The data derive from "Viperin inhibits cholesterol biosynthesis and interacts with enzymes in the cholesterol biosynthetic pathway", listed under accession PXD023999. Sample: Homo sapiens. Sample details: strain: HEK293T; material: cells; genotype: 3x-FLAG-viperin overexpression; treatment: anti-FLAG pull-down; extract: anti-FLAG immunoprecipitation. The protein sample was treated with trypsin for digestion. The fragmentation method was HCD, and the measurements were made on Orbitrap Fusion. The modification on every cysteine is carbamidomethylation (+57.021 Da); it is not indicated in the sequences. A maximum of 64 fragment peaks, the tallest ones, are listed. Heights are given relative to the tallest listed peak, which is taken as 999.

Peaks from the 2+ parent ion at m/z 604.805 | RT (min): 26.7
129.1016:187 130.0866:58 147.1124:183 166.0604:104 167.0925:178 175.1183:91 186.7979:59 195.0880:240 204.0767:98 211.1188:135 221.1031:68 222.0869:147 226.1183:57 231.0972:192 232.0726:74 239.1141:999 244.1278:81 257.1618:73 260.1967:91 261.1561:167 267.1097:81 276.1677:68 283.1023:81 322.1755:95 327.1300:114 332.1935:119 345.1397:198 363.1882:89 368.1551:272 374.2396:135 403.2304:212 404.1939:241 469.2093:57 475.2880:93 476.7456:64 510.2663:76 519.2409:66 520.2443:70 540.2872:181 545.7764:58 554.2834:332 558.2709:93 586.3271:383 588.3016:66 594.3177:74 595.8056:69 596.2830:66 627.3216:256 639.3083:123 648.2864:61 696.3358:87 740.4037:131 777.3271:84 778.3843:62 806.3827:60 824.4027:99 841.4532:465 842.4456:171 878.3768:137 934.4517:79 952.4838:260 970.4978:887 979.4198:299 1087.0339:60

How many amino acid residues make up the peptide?
Peptide length = 11 residues.

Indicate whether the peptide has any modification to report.
No modifications to list.

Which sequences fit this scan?
THETLSHAGQK - almost certain

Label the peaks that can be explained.
239.11 b2 | 970.50 y9 | 841.45 y8 | 554.28 y10++ | 368.16 b3 | 952.48 y9-H2O | 627.32 y6 | 403.23 y4 | 231.10 internal ET | 129.10 y1-H2O | 147.11 y1 | 540.29 y5 | 211.12 a2 | 740.40 y7 | 332.19 y3 | 267.11 internal HE | 934.45 b9 | 257.16 y2-H2O | 595.81 precursor-H2O++ | 221.10 b2-H2O | 596.28 precursor-NH3++ | 476.75 y9-H2O++ | 778.38 a7 | 806.38 b7 | 130.09 y1-NH3 | 545.78 y10-NH3++ | 469.21 b4
Likely interfering peptide: ACTTEEDQEK, 2+, precursor 605.75. Ions: 519.24 y4 | 648.29 y5 | 777.33 y6 | 878.38 y7 | 979.42 y8